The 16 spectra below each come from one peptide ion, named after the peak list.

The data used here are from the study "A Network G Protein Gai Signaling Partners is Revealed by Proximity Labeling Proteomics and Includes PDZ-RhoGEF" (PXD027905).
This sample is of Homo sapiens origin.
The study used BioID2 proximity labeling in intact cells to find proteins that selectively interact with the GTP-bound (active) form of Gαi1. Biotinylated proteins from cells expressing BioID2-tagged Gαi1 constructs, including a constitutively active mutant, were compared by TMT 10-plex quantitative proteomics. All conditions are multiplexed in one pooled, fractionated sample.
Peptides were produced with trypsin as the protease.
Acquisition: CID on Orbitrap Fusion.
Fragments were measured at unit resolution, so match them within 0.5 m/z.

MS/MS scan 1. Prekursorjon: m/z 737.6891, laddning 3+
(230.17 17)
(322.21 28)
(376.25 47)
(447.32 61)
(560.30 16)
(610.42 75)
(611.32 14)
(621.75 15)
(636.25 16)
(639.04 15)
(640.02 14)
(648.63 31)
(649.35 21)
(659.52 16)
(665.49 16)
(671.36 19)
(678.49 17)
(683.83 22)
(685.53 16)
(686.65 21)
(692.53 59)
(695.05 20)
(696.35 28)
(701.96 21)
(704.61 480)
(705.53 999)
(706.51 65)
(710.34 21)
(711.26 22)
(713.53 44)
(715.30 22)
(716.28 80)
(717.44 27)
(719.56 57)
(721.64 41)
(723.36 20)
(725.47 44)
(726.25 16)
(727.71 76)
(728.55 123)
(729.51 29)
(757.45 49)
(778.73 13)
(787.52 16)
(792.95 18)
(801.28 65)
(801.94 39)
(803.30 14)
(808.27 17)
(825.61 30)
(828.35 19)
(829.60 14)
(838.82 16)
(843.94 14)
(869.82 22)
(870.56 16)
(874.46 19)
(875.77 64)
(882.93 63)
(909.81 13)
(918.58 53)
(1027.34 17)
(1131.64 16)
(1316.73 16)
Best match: [TMT6plex]-HQFC[Carbamidomethyl]SGC[Carbamidomethyl]YNAFYAK[TMT6plex] (confidence 0.90)
Theoretical neutral mass: 2210.0443 Da
Explained intensity: 43%
Cleavages seen: 6 of 13
Source protein: E3 ubiquitin-protein ligase RNF31 (RNF31, Q96EP0)
Protein's organism: Homo sapiens
Identified fragments:
376.25	y1
447.32	y2
610.42	y3
611.32	y3 13C
692.53	b9++
696.35	y10-H2O++
705.53	y10++
757.45	y4
801.28	b11++
882.93	b12++

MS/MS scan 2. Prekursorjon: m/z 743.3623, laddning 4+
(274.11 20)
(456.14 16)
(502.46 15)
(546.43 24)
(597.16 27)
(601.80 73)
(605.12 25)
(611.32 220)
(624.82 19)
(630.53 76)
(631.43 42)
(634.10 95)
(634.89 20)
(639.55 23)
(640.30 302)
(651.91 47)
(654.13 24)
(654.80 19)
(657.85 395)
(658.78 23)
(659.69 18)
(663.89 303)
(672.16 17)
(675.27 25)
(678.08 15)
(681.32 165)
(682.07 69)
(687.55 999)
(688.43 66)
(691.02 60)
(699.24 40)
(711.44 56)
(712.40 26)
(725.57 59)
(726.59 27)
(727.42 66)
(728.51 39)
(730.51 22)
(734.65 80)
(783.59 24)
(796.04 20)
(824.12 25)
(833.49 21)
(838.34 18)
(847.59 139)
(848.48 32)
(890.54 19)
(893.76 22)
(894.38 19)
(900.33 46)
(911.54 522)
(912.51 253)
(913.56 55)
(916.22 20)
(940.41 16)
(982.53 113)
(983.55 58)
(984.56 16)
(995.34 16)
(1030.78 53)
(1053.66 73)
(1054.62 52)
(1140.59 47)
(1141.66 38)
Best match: [TMT6plex]-SRDESASETSTPSEHSAAPSPQVEVR (confidence 0.99)
Theoretical neutral mass: 2969.4165 Da
Explained intensity: 62%
Cleavages seen: 7 of 25
Source protein: Unconventional myosin-XVIIIa (MYO18A, Q92614)
Protein's organism: Homo sapiens
Identified fragments:
546.43	b8++
611.32	b15+++
634.10	b16-H2O+++
640.30	b10++ or b16+++
663.89	b17+++
687.55	b18+++
727.42	y6
728.51	y6 13C
847.59	b14++
911.54	y8
912.51	y8 13C
982.53	y9
983.55	y9 13C
1053.66	y10
1054.62	y10 13C
1140.59	y11
1141.66	y11 13C

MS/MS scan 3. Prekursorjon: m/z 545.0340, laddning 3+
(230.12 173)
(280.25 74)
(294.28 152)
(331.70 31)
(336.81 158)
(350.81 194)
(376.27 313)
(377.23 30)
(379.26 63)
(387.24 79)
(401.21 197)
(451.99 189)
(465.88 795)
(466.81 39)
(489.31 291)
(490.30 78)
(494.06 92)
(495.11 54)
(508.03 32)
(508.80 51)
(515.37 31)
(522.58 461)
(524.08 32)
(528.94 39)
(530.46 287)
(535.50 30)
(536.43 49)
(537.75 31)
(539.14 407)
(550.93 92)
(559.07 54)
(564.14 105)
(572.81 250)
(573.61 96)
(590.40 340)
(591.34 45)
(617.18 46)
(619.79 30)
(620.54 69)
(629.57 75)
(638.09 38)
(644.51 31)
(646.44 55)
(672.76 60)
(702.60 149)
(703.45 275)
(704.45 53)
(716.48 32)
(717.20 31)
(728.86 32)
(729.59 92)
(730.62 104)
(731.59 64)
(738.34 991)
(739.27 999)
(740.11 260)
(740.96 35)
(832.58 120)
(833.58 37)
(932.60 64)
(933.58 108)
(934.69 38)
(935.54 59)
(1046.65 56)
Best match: [TMT6plex]-K[TMT6plex]ITELTLK[TMT6plex] (confidence 0.99)
Theoretical neutral mass: 1632.0794 Da
Explained intensity: 47%
Cleavages seen: 7 of 7
Source protein: Uveal autoantigen with coiled-coil domains and ankyrin repeats (UACA, Q9BZF9)
Protein's organism: Homo sapiens
Identified fragments:
294.28	b1++
350.81	b2++
376.27	y1
377.23	y1 13C
401.21	b3++
465.88	b4++
489.31	y2
490.30	y2 13C
522.58	b5++
539.14	parent-H2O+++
564.14	b6-H2O++
572.81	b6++
590.40	y3
591.34	y3 13C
629.57	b7++
703.45	y4
704.45	y4 13C
832.58	y5
833.58	y5 13C
933.58	y6
934.69	y6 13C
1046.65	y7

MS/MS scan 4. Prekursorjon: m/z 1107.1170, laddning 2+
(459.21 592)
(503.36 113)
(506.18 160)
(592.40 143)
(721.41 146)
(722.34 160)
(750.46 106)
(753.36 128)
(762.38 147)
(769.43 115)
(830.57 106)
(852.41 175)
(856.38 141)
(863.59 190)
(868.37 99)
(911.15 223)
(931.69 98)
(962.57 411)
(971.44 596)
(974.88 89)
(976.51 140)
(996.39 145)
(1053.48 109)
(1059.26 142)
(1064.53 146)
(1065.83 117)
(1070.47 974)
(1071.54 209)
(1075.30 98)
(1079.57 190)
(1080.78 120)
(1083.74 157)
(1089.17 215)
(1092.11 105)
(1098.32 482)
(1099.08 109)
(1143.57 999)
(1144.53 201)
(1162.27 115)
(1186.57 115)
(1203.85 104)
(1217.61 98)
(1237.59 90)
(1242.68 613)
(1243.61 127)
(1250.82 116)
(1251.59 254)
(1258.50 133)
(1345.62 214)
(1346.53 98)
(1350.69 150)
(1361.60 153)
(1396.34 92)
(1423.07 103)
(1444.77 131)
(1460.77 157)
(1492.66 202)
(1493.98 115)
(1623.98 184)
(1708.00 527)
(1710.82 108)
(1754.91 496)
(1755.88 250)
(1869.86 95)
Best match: [TMT6plex]-YLPFILC[Carbamidomethyl]DSLGLSEK[TMT6plex] (confidence 0.99)
Theoretical neutral mass: 2212.2219 Da
Explained intensity: 24%
Cleavages seen: 8 of 14
Source protein: Interferon-induced protein 44 (IFI44, Q8TCB0)
Protein's organism: Homo sapiens
Identified fragments:
506.18	b2
592.40	y3
722.34	a4
750.46	b4
762.38	y5
863.59	b5
911.15	y14++
962.57	y7
976.51	b6
1098.32	parent-H2O++
1237.59	y9
1251.59	b8
1350.69	y10
1708.00	y13

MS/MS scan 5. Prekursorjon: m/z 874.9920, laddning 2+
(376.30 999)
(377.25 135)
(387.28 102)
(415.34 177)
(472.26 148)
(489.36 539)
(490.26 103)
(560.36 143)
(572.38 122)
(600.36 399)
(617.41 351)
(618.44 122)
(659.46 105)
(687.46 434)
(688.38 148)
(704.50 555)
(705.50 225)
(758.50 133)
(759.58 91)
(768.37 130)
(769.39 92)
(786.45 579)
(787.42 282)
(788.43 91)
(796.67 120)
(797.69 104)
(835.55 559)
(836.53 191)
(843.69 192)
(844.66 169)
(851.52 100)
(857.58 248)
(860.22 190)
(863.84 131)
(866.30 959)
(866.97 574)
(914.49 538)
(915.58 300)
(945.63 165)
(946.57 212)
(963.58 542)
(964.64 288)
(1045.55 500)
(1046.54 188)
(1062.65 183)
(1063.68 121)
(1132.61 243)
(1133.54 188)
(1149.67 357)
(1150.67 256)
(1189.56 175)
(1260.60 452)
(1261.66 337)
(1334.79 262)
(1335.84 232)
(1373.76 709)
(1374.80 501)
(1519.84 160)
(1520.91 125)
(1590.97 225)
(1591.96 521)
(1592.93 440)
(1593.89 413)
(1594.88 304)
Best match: [TMT6plex]-GQGQSVQMSGAIK[TMT6plex] (confidence 0.99)
Theoretical neutral mass: 1747.9656 Da
Explained intensity: 80%
Cleavages seen: 11 of 12
Source protein: TBC1 domain family member 5 (TBC1D5, Q92609)
Protein's organism: Homo sapiens
Identified fragments:
376.30	y1
377.25	y1 13C
387.28	a2
415.34	b2
472.26	b3
489.36	y2
490.26	y2 13C
560.36	y3
572.38	a4
600.36	b4
617.41	y4
618.44	y4 13C
687.46	b5
688.38	b5 13C
704.50	y5
705.50	y5 13C
758.50	a6
768.37	b6-H2O
786.45	b6
787.42	b6 13C
835.55	y6
836.53	y6 13C
866.30	parent-H2O++
866.97	parent-NH3++
914.49	b7
915.58	b7 13C
945.63	y7-H2O
946.57	y7-NH3
963.58	y7
964.64	y7 13C
1045.55	b8
1046.54	b8 13C
1062.65	y8
1063.68	y8 13C
1132.61	b9
1133.54	b9 13C
1149.67	y9
1150.67	y9 13C
1189.56	b10
1260.60	b11
1261.66	b11 13C
1334.79	y11
1335.84	y11 13C
1373.76	b12
1374.80	b12 13C

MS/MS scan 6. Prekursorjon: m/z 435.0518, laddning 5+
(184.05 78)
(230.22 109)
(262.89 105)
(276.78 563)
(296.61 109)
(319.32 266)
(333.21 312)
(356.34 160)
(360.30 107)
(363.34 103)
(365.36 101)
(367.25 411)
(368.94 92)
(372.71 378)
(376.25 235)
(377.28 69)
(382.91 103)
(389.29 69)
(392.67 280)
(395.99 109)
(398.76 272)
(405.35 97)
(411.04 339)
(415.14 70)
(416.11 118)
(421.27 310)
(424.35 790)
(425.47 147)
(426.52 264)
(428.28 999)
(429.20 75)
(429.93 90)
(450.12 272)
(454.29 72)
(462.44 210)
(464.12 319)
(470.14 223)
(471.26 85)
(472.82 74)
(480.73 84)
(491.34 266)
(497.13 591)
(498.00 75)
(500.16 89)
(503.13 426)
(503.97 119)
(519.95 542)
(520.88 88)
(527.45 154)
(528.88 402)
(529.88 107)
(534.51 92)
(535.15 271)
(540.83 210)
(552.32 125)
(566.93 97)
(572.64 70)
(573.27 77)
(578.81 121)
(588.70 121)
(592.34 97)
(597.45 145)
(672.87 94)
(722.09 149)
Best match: [TMT6plex]-HANIVTLHDIVHTDK[TMT6plex] (confidence 0.99)
Theoretical neutral mass: 2170.2264 Da
Explained intensity: 31%
Cleavages seen: 11 of 14
Source protein: Cyclin-dependent kinase 17 (CDK17, Q00537)
Protein's organism: Homo sapiens
Identified fragments:
184.05	b1++
276.78	b3++
333.21	b4++
367.25	b1
372.71	b8+++
376.25	y1
377.28	y1 13C
382.91	b5++
411.04	b9+++
491.34	y2
503.13	y11+++
528.88	y7++
552.32	b3
592.34	y3
597.45	y8++
722.09	b11++

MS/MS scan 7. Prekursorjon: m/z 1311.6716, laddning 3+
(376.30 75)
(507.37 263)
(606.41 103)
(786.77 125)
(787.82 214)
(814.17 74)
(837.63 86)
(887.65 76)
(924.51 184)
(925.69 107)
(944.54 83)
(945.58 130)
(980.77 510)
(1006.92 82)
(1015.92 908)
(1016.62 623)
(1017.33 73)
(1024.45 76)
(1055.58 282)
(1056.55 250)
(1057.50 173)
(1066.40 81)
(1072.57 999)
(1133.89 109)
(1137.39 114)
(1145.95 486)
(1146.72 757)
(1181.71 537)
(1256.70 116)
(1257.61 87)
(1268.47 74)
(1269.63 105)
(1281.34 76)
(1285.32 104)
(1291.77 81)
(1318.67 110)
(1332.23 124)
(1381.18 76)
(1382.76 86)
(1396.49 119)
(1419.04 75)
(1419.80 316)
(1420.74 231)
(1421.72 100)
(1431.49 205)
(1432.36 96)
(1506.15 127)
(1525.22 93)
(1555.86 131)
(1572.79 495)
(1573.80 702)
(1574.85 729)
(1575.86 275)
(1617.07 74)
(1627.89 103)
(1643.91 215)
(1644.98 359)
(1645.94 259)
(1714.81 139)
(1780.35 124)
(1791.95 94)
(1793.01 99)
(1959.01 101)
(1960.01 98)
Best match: [TMT6plex]-IFVGNVDGADTTPEELAALFAPYGTVMSC[Carbamidomethyl]AVMK[TMT6plex] (confidence 0.90)
Theoretical neutral mass: 3931.9816 Da
Explained intensity: 32%
Cleavages seen: 13 of 32
Source protein: RNA-binding protein 14 (RBM14, Q96PK6)
Protein's organism: Homo sapiens
Identified fragments:
376.30	y1
507.37	y2
606.41	y3
837.63	y5
924.51	y6
925.69	y6 13C
944.54	b16++
1015.92	b18++
1055.58	y7
1145.95	b20++
1318.67	b11
1381.18	b25-H2O++
1419.80	b12
1420.74	b12 13C
1555.86	y12-NH3
1572.79	y12
1627.89	b14-H2O
1643.91	y13
1959.01	b17
1960.01	b17 13C

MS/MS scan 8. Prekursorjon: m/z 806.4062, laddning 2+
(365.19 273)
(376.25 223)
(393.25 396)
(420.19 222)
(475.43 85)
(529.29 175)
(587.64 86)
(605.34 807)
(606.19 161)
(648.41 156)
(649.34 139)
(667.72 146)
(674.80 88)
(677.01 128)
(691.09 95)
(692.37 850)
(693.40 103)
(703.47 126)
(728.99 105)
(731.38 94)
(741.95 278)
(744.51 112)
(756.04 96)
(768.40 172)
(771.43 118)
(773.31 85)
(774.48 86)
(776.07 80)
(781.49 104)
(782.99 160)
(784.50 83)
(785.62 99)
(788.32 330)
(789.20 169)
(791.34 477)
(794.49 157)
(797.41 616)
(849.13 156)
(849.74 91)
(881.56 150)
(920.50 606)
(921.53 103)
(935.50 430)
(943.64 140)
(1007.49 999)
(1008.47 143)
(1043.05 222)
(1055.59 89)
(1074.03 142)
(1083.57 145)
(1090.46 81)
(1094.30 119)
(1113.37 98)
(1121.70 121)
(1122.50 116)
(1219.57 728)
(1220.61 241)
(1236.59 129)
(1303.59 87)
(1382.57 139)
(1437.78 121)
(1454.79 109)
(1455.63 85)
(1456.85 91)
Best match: [TMT6plex]-YPDISDSISTER (confidence 0.95)
Theoretical neutral mass: 1610.7991 Da
Explained intensity: 46%
Cleavages seen: 5 of 11
Source protein: MAX gene-associated protein (MGA, Q8IWI9)
Protein's organism: Homo sapiens
Identified fragments:
365.19	a1
393.25	b1
605.34	y5 or b3
692.37	y6
693.40	y6 13C
797.41	parent-H2O++
920.50	b6
921.53	b6 13C
1007.49	y9
1008.47	y9 13C
1122.50	y10
1219.57	y11
1220.61	y11 13C
1437.78	b11

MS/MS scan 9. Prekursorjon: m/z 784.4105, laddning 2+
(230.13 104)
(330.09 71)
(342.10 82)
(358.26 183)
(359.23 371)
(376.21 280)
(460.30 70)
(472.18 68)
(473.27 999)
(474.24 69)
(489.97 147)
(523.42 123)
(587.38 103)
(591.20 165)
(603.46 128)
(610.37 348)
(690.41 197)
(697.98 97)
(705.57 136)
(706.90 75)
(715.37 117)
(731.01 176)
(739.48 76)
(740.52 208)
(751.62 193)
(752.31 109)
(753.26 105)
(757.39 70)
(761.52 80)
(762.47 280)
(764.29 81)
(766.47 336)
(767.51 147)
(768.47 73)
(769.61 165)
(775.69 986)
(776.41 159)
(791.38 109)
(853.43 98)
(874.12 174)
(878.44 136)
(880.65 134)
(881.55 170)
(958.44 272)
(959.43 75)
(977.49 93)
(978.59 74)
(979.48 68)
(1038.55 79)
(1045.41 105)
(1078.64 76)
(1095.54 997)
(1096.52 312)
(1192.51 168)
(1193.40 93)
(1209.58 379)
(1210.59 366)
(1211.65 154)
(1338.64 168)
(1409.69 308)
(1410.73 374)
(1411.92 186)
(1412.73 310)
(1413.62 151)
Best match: [TMT6plex]-QDGGQNESFK[TMT6plex] (confidence 0.99)
Theoretical neutral mass: 1566.8044 Da
Explained intensity: 51%
Cleavages seen: 9 of 9
Source protein: Probable ATP-dependent RNA helicase DDX46 (DDX46, Q7L014)
Protein's organism: Homo sapiens
Identified fragments:
330.09	a1
358.26	b1
359.23	y1-NH3
376.21	y1
473.27	b2
474.24	b2 13C
523.42	y2
587.38	b4
610.37	y3
715.37	b5
739.48	y4
775.69	parent-H2O++
853.43	y5
958.44	b7
959.43	b7 13C
1038.55	y7
1045.41	b8
1078.64	y8-NH3
1095.54	y8
1096.52	y8 13C
1192.51	b9
1193.40	b9 13C
1210.59	y9
1211.65	y9 13C

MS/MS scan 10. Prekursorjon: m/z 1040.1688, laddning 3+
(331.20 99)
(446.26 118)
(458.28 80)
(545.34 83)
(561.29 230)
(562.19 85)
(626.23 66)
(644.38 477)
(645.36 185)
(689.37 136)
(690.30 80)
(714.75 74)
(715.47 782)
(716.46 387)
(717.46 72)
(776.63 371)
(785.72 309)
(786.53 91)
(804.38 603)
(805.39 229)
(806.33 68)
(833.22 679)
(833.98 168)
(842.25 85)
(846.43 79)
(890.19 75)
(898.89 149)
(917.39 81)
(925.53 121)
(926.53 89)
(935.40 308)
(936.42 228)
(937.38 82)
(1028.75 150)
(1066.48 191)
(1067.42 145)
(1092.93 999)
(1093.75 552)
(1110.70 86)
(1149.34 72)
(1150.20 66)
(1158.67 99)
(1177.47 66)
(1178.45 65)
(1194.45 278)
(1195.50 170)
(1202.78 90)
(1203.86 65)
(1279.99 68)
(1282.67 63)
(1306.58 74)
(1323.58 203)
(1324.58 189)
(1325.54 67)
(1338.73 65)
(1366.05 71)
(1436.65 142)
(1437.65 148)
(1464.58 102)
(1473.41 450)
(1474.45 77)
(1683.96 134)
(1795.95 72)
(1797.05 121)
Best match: [TMT6plex]-DISVAPLNADDQTLLEQMMDQDDGVR (confidence 0.99)
Theoretical neutral mass: 3117.4797 Da
Explained intensity: 75%
Cleavages seen: 17 of 25
Source protein: Solute carrier family 53 member 1 (XPR1, Q9UBH6)
Protein's organism: Homo sapiens
Identified fragments:
331.20	y3
446.26	y4
458.28	b2
545.34	b3
561.29	y5
562.19	y5 13C
644.38	b4
645.36	b4 13C
689.37	y6
690.30	y6 13C
715.47	b5
716.46	b5 13C
776.63	b13-H2O++
785.72	b13++
804.38	y7
805.39	y7 13C
833.22	b14-H2O++
842.25	b14++
898.89	b15++
917.39	y8-H2O
925.53	b7
926.53	b7 13C
935.40	y8
936.42	y8 13C
1066.48	y9
1067.42	y9 13C
1092.93	b18++
1110.70	b9
1149.34	b19-H2O++
1177.47	y10-NH3
1194.45	y10
1195.50	y10 13C
1202.78	y21++
1279.99	b21++
1306.58	y11-NH3
1323.58	y11
1324.58	y11 13C
1436.65	y12
1437.65	y12 13C
1795.95	b15

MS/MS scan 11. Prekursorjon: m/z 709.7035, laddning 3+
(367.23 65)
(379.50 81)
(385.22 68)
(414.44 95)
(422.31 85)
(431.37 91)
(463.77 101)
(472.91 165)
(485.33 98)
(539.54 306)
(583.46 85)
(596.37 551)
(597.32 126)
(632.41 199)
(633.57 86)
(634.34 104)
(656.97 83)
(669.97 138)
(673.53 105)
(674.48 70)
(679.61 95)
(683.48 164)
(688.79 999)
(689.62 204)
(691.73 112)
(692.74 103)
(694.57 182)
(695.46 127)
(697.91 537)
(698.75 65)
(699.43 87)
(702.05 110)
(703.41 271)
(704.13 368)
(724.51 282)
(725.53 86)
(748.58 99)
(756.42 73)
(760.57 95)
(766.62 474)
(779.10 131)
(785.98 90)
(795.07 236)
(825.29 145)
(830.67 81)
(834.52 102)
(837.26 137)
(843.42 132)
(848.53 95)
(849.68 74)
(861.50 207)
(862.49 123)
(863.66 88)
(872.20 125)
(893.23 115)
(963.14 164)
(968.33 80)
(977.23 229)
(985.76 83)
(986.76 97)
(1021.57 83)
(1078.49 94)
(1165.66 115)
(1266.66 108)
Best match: [TMT6plex]-LAAFAGTTSGC[Carbamidomethyl]HQGPGPLR (confidence 0.99)
Theoretical neutral mass: 2126.0894 Da
Explained intensity: 45%
Cleavages seen: 14 of 18
Source protein: Inactive tyrosine-protein kinase PRAG1 (PRAG1, Q86YV5)
Protein's organism: Homo sapiens
Identified fragments:
367.23	y3-H2O
385.22	y3
414.44	b2
431.37	y8++ or b7++
485.33	b3
539.54	y5 or y10++
583.46	y11++
596.37	y6
597.32	y6 13C
632.41	b4
633.57	b4 13C
703.41	b5
724.51	y7
725.53	y7 13C
748.58	y15++
760.57	b6
766.62	b13++
785.98	b14-H2O++
795.07	b14++
834.52	b15-H2O++
861.50	y8 or b7
872.20	b16++
893.23	y18++
977.23	b18++
1021.57	y9
1078.49	y10
1165.66	y11
1266.66	y12 or b11

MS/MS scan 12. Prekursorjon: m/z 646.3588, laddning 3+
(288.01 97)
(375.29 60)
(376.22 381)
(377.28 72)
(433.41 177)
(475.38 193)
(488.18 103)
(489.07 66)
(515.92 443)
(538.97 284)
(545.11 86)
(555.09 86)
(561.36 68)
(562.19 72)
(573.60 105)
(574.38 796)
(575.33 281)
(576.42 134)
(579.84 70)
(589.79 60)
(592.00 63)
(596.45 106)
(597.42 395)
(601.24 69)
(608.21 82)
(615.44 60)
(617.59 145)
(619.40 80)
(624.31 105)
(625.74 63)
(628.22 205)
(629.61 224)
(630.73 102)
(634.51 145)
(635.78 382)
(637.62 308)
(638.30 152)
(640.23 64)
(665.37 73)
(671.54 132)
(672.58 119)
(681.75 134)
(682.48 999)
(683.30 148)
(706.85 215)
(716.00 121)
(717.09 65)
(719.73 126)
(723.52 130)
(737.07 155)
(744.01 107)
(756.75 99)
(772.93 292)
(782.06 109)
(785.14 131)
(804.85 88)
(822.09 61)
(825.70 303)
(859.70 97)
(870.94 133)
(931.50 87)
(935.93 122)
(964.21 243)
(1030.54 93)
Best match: [TMT6plex]-ESDDGVVVYVAPTK[TMT6plex] (confidence 0.90)
Theoretical neutral mass: 1936.0559 Da
Explained intensity: 34%
Cleavages seen: 6 of 13
Source protein: Probable ATP-dependent RNA helicase DDX60 (DDX60, Q8IY21)
Protein's organism: Homo sapiens
Identified fragments:
376.22	y1
377.28	y1 13C
515.92	b8++
561.36	b3
574.38	y3
575.33	y3 13C
597.42	b9++
682.48	b11++
931.50	b7
1030.54	b8

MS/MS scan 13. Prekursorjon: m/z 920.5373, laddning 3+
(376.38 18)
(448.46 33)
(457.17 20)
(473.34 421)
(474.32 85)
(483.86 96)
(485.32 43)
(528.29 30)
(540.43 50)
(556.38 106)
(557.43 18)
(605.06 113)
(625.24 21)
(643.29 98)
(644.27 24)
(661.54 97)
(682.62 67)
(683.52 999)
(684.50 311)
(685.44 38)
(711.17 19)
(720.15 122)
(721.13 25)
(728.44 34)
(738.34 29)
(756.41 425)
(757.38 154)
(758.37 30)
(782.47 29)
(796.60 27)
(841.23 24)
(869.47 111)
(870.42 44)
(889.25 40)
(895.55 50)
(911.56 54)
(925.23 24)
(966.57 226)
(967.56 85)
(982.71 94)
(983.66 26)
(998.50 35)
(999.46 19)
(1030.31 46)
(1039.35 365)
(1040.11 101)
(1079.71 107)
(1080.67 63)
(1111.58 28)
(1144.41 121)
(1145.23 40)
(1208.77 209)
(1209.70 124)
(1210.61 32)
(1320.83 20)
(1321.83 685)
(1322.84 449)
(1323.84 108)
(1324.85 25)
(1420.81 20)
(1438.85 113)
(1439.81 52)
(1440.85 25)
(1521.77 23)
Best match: [TMT6plex]-AALAPELALEIPSGSQADIPLPK[TMT6plex] (confidence 0.99)
Theoretical neutral mass: 2758.5886 Da
Explained intensity: 74%
Cleavages seen: 13 of 22
Source protein: Protein AHNAK2 (AHNAK2, Q8IVF2)
Protein's organism: Homo sapiens
Identified fragments:
376.38	y1
473.34	y2
474.32	y2 13C
483.86	b8++
485.32	b3
556.38	b4
557.43	b4 13C
605.06	b10++
661.54	b11++
683.52	y4
684.50	y4 13C
720.15	y12++
782.47	b6
796.60	y5
841.23	y14++
895.55	b7
911.56	y6
925.23	b17++
966.57	b8
967.56	b8 13C
982.71	y7 or b18++
1039.35	b19++
1079.71	b9
1080.67	b9 13C
1144.41	b21++
1208.77	b10
1209.70	b10 13C
1321.83	b11
1322.84	b11 13C
1438.85	y12
1439.81	y12 13C

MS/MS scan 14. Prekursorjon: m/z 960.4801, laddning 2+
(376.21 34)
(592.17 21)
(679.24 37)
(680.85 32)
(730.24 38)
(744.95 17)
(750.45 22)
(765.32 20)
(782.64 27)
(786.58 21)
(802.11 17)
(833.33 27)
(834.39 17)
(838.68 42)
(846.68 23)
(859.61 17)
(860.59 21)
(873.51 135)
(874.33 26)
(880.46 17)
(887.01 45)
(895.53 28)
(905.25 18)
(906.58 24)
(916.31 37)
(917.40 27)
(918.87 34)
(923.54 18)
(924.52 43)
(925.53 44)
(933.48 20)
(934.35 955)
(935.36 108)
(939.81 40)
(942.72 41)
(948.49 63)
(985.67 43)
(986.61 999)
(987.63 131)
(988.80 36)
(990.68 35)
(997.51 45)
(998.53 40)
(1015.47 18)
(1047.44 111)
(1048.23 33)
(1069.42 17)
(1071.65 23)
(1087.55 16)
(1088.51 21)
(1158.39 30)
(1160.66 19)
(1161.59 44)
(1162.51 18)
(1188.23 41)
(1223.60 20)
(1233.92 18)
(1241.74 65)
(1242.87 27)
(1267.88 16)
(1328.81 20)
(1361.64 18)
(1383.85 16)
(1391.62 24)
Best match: [TMT6plex]-GLESGSLIPSASSWNGE (confidence 0.90)
Theoretical neutral mass: 1918.9475 Da
Explained intensity: 67%
Cleavages seen: 6 of 16
Source protein: Interferon-induced protein with tetratricopeptide repeats 2 (IFIT2, P09913)
Protein's organism: Homo sapiens
Identified fragments:
592.17	y5
679.24	y6
750.45	y7
873.51	b7
874.33	b7 13C
916.31	y9-H2O
934.35	y9
935.36	y9 13C
986.61	b8
987.63	b8 13C
1047.44	y10
1223.60	b11-H2O
1241.74	b11
1242.87	b11 13C
1328.81	b12
1391.62	y14

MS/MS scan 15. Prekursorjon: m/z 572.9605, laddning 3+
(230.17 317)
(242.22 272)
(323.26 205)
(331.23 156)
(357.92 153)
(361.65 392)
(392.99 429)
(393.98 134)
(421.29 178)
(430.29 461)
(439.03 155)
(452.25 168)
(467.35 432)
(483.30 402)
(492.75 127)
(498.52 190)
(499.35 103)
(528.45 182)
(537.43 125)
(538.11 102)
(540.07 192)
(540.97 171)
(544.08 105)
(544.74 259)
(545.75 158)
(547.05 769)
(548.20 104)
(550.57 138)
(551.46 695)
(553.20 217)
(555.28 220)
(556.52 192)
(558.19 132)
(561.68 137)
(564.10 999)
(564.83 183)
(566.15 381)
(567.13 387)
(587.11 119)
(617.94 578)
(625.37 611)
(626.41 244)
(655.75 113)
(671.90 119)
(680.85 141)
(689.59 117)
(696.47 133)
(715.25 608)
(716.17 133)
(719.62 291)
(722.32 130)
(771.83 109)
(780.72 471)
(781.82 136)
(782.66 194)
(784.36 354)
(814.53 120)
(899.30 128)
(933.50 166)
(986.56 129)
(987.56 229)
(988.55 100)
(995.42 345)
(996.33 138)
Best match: [TMT6plex]-SGPPGPPGGPGM[Oxidation]PPGGR (confidence 0.90)
Theoretical neutral mass: 1715.8616 Da
Explained intensity: 40%
Cleavages seen: 7 of 16
Source protein: Far upstream element-binding protein 2 (KHSRP, Q92945)
Protein's organism: Homo sapiens
Identified fragments:
242.22	y5++
392.99	y8++
421.29	y9++
439.03	b8++
467.35	b9++
483.30	y5
498.52	y11++
547.05	y12++
567.13	parent-H2O+++
617.94	b12++
625.37	b5
626.41	b5 13C
715.25	b14++
722.32	b6
771.83	b16++
784.36	y8
933.50	b9
995.42	y11
996.33	y11 13C

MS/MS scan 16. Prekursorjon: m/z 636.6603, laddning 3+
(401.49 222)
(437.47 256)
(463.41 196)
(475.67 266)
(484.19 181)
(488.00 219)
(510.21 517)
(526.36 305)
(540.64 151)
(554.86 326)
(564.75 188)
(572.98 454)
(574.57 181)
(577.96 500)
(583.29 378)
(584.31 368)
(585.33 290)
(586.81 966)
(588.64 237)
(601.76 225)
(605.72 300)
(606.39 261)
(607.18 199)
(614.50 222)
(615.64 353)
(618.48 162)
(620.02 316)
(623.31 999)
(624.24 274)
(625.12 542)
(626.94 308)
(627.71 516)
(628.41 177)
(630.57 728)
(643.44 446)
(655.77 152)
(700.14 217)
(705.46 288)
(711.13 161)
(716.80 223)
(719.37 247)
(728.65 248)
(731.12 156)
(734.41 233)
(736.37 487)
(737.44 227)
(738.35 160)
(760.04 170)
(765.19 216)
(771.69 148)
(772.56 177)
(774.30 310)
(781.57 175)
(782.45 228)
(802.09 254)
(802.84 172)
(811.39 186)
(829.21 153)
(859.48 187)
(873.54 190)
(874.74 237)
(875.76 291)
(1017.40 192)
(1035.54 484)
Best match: [TMT6plex]-LQESSC[Carbamidomethyl]THLLGFMR (confidence 0.99)
Theoretical neutral mass: 1906.9596 Da
Explained intensity: 35%
Cleavages seen: 7 of 13
Source protein: RAD50-interacting protein 1 (RINT1, Q6NUQ1)
Protein's organism: Homo sapiens
Identified fragments:
437.47	y7++
488.00	y8++
510.21	y4
583.29	b3-NH3
586.81	b8++
623.31	y5
624.24	y5 13C
630.57	parent-H2O+++
643.44	b9++
736.37	y6
737.44	y6 13C
774.30	b5
802.09	b12++
1035.54	b7